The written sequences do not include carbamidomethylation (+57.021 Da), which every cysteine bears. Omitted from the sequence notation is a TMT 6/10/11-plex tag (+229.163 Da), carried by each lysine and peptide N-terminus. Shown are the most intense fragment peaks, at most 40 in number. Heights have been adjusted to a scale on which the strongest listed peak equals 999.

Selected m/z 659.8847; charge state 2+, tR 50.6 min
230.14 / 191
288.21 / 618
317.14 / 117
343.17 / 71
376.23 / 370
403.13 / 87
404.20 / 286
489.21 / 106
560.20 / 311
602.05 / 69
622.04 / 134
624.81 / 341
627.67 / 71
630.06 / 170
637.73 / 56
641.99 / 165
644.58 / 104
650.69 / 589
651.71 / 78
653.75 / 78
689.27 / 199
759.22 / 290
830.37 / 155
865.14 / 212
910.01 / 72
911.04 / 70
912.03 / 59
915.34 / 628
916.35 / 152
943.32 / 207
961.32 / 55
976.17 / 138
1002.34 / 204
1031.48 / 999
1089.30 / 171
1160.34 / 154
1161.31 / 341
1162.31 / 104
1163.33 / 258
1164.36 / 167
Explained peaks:
  376.23 y1
  489.21 y2
  560.20 y3
  689.27 y4
  915.34 y6
  1002.34 y7
  317.14 b1
  404.20 b2
  630.06 b4
  759.22 b5
  830.37 b6
  943.32 b7
  602.05 a4
  650.69 p-H2O^2
  916.35 y6 M+1
Sequences that fit:
1. SSPEEALK	0.99
Formula: C52[13C]8H101N11[15N]2O19
Calculated mass: 1317.7546 Da
Explained intensity: 45%
Bonds covered: 6 of 7
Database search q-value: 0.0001
Protein match: Anamorsin (Ciapin1, Q8WTY4)
Order not shown by the fragments: P3-E4

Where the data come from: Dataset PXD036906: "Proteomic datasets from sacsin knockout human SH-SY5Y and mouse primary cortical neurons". The specimen is from Mus musculus. Digestion of the proteins employed trypsin. These are CID spectra. The fragment scans are low resolution (about ±0.5 m/z).